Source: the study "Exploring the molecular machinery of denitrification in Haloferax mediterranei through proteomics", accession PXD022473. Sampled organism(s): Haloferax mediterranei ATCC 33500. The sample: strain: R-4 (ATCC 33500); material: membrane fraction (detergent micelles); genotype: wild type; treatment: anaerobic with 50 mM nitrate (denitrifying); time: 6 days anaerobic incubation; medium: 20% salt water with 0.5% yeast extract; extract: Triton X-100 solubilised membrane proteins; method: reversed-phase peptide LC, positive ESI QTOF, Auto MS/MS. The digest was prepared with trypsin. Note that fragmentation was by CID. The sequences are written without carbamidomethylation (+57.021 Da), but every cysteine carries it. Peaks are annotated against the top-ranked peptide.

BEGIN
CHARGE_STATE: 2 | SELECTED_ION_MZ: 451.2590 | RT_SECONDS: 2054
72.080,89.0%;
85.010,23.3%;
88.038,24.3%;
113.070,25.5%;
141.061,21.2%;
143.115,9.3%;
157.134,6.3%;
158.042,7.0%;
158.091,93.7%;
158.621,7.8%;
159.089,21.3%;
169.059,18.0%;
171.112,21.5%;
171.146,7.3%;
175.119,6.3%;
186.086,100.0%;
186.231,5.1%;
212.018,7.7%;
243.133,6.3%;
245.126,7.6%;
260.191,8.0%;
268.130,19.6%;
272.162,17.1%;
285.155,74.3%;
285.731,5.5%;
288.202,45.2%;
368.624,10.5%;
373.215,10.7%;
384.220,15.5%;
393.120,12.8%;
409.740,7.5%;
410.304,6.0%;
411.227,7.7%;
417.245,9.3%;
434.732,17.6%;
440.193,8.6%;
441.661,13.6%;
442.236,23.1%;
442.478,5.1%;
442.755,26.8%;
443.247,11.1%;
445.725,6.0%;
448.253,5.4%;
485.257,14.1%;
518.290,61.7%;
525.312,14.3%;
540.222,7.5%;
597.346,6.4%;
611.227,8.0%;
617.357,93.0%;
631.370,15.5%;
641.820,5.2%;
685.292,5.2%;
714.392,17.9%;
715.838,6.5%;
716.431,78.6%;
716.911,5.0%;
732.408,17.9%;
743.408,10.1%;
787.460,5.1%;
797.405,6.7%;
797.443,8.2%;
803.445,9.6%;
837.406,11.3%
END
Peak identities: 175.119: y1, 288.202: y2, 417.245: y3, 518.290: y4, 617.357: y5, 716.431: y6, 787.460: y7, 186.086: b2, 285.155: b3, 384.220: b4, 169.059: b2-NH3, 268.130: b3-NH3, 158.091: a2, 171.112: AV internal, 243.133: EL internal, 443.247: VTEL internal, 72.080: imm(V)
Putative IDs: {"NAVVTELR": "secure"}
Modified residues: none
Elemental formula: C38H68N12O13
Monoisotopic mass: 900.5029 Da
Precursor mass error: +0.6 ppm
Backbone bonds with an ion: 7 of 7
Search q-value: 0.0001
Stretches of unproven order: none